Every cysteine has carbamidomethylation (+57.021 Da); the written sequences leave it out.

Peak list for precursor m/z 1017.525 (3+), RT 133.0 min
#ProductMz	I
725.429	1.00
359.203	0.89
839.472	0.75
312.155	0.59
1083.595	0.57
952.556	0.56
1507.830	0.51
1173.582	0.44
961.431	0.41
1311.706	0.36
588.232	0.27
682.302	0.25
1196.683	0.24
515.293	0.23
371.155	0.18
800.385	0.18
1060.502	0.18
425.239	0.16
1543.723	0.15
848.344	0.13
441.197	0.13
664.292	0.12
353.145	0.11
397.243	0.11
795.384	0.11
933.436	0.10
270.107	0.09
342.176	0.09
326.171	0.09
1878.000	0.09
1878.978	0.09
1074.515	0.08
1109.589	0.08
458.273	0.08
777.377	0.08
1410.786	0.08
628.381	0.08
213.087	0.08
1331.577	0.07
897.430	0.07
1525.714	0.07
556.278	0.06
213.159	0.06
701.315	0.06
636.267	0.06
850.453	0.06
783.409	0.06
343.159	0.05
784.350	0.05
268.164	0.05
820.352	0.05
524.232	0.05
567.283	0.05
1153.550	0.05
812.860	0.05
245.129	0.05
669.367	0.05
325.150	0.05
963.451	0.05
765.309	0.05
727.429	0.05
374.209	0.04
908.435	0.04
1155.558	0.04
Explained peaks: [(359.203, "y3+"), (458.273, "y4+"), (515.293, "y5+"), (628.381, "y6+"), (725.429, "y7+"), (839.472, "y8+"), (952.556, "y9+"), (1083.595, "y10+"), (1196.683, "y11+"), (1311.706, "y12+"), (1410.786, "y13+"), (1507.830, "y14+"), (213.159, "b2+"), (800.385, "b7+"), (897.430, "b8+"), (1060.502, "b9+"), (1173.582, "b10+"), (1543.723, "b14+"), (342.176, "y3-NH3+"), (1109.589, "b10-CH4SO+"), (1525.714, "b14-H2O+"), (213.087, "internal-PD"), (245.129, "internal-IM"), (268.164, "internal-PLG"), (270.107, "internal-PDG"), (312.155, "internal-PVD"), (326.171, "internal-PVE"), (371.155, "internal-PDGT"), (374.209, "internal-PYL"), (425.239, "internal-VPVE"), (441.197, "internal-PVED"), (556.278, "internal-PVDIM"), (588.232, "internal-PVEDM(ox)"), (669.367, "internal-PVDIML")]
Best candidate: IVPVEDM(ox)PYLPDGTPVDIMLNPLGVPSR (confidence 0.99)
Mods: oxidation on M7 | Molecular formula: C137H220N32O42S2 | Theoretical neutral mass: 3049.5504 Da | Matched intensity: 77% | Organism: Streptococcus mutans | Order not shown by the fragments: I1-V2, P3-M7, P11-T14, P26-R28

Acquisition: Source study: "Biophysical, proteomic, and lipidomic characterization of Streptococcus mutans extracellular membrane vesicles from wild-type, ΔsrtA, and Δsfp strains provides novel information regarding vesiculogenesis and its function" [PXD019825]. Sample from Streptococcus mutans serotype C. Experimental condition: material: cytoplasmic membrane; medium: Terleckyj defined medium; genotype: sfp deletion. The peptides come from proteins digested with trypsin. Instrument = Q Exactive HF.